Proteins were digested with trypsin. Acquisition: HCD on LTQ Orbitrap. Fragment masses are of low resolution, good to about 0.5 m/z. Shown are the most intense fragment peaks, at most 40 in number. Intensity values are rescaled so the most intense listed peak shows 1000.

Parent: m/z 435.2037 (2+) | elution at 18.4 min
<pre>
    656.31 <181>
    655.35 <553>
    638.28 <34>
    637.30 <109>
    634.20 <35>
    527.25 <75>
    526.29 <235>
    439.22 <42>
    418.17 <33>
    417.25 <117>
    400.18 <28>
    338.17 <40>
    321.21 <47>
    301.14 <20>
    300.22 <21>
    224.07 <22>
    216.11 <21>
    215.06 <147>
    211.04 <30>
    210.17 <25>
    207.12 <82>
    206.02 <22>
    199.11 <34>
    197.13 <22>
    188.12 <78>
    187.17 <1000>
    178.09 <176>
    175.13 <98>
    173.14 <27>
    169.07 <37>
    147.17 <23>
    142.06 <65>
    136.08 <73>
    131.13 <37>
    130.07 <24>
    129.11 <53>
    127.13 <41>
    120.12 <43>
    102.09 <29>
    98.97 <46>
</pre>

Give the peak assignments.
175.13 y(1) | 338.17 y(2) | 439.22 y(3) | 526.29 y(4) | 655.35 y(5) | 215.06 b(2) | 321.21 y(2)-NH3 | 637.30 y(5)-H2O | 197.13 b(2)-H2O | 187.17 a(2) | 136.08 immonium Y | 527.25 y(4)+i | 656.31 y(5)+i

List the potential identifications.
DVESTYR, probability 0.99

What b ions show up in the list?
b2.